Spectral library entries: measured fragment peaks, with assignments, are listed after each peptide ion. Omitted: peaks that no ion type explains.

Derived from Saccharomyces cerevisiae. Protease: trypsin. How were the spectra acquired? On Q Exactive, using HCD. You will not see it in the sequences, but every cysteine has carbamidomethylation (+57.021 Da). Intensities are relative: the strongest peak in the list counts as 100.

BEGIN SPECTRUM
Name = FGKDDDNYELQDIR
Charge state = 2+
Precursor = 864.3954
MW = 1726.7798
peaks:
120.080, 4.78 "immonium F"
175.118, 9.31 "y1"
186.123, 19.47 "int. GK"
288.201, 100.00 "y2"
531.285, 6.76 "y4"
644.369, 10.04 "y5"
678.266, 8.58 "b6"
773.417, 15.20 "y6"
855.889, 7.15 "precursor-17^2"
936.470, 8.96 "y7"
1050.520, 24.29 "y8"
1395.593, 23.51 "y11"
1440.564, 6.62 "b12"
END SPECTRUM
Confidence in the match: 99%

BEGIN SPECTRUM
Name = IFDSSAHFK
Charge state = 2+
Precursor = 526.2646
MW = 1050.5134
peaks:
120.080, 93.07 "immonium F"
129.102, 45.80 "y1-18"
130.086, 21.51 "y1-17"
147.112, 26.34 "y1"
175.070, 5.26 "int. SS"
233.164, 67.92 "a2"
261.158, 7.17 "b2"
263.100, 6.03 "int. FD"
285.133, 8.97 "int. HF"
294.179, 5.53 "y2"
431.238, 22.47 "y3"
676.336, 34.52 "y6"
791.365, 100.00 "y7"
938.433, 51.12 "y8"
END SPECTRUM
Confidence in the match: 99%

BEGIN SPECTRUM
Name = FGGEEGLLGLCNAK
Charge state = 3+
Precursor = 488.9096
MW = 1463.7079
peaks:
120.080, 76.37 "immonium F"
129.101, 25.49 "y1-18"
130.085, 6.20 "y1-17"
143.117, 22.74 "int. GL-28"
147.112, 8.86 "y1"
171.111, 6.92 "int. GL"
244.091, 7.20 "int. GGE"
259.090, 7.29 "int. EE"
275.078, 10.01 "int. CN"
332.190, 11.05 "y3"
391.158, 6.11 "b4"
492.219, 42.60 "y4"
502.188, 7.80 "b5-18"
577.222, 11.74 "b6"
605.300, 5.97 "y5"
645.299, 8.83 "y6-17"
662.323, 100.00 "y6"
775.405, 8.58 "y7"
END SPECTRUM
Confidence in the match: 99%

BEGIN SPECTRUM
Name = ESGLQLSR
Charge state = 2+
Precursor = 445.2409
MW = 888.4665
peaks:
158.092, 7.67 "y1-17"
175.118, 33.24 "y1"
189.086, 10.94 "a2"
199.070, 13.08 "b2-18"
242.148, 7.29 "int. LQ"
245.123, 12.61 "y2-17"
258.143, 7.27 "int. SGL"
262.150, 55.09 "y2"
369.174, 13.78 "b4-18"
372.204, 43.32 "y7-17^2"
375.233, 83.35 "y3"
485.280, 12.60 "y4-18"
486.264, 47.72 "y4-17"
503.291, 100.00 "y4"
616.373, 13.52 "y5"
673.396, 48.98 "y6"
743.400, 22.24 "y7-17"
760.427, 13.11 "y7"
END SPECTRUM
Confidence in the match: 99%

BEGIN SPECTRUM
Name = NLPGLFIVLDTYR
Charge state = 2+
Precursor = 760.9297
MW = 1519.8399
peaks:
120.080, 31.81 "immonium F"
136.075, 22.14 "immonium Y"
155.081, 55.42 "int. PG"
175.118, 22.00 "y1"
183.148, 9.35 "int. LP-28"
200.138, 90.48 "a2"
211.143, 7.83 "int. LP"
228.133, 20.54 "b2"
268.164, 80.22 "int. LPG"
338.180, 7.83 "y2"
415.231, 59.42 "int. PGLF"
439.226, 42.63 "y3"
528.315, 24.29 "int. PGLFI"
554.253, 24.88 "y4"
647.362, 37.04 "y11^2"
667.337, 45.41 "y5"
766.406, 79.25 "y6"
879.489, 82.03 "y7"
1026.554, 100.00 "y8"
1139.640, 19.20 "y9"
1196.662, 28.76 "y10"
1293.712, 97.22 "y11"
END SPECTRUM
Confidence in the match: 99%

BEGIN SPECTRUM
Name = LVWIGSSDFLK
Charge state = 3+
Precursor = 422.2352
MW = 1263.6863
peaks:
120.081, 51.17 "immonium F"
129.102, 31.03 "y1-18"
130.086, 9.96 "y1-17"
147.113, 38.75 "y1"
159.092, 79.40 "immonium W"
185.165, 100.00 "a2"
213.160, 32.58 "b2"
260.196, 28.49 "y2"
263.102, 16.54 "int. DF"
286.154, 18.68 "int. VW"
350.134, 26.01 "int. SDF"
399.239, 18.74 "b3"
407.265, 40.08 "y3"
522.292, 24.92 "y4"
609.323, 38.73 "y5"
735.365, 22.76 "y7-18"
753.375, 42.98 "y7"
848.452, 14.80 "y8-18"
END SPECTRUM
Confidence in the match: 99%